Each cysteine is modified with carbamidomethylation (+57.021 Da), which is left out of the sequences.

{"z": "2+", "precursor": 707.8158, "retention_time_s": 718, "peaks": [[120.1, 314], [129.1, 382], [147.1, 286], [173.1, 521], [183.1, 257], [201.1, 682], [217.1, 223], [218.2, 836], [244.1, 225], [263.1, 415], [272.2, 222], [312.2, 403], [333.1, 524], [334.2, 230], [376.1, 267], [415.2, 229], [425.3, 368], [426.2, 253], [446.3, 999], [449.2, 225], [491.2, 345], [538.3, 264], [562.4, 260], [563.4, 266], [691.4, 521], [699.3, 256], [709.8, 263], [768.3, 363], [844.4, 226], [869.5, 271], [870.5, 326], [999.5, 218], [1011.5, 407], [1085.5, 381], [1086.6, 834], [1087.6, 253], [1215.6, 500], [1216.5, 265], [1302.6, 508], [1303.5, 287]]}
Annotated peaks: 147.1 = y1 +K, 425.3 = y3 +YD, 538.3 = y4 +L, 869.5 = y7 +SDE, 1085.5 = y9 +SE, 201.1 = b2 +LS, 129.1 = y1-18, 244.1 = y2-18, 183.1 = b2-18, 312.2 = b3-18, 173.1 = a2
ID: LSESESDELYDK
Conf.: 99%
Runners-up: none found
PTMs: none; Elemental formula: C59H91N13O27; Precursor mass error: +1.6 ppm; Backbone bonds with an ion: 6 of 11; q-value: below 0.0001; Species: Nitrosopumilus maritimus; Precursor neutral mass: 1413.617 Da; Order not fixed by the main ion series: L1-S2, S4-E5, S6-E8, Y10-D11

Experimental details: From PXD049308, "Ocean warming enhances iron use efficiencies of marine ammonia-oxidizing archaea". The sample under study is from Nitrosopumilus maritimus SCM1. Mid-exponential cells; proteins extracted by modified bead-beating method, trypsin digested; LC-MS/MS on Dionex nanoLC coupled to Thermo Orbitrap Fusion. The sample: strain: SCM1; material: whole cells; medium: trace metal clean medium with 1 mM ammonia. Proteins were proteolysed with trypsin. Instrument used: Orbitrap Fusion. Low-resolution MS/MS; allow 0.5 m/z on fragment masses.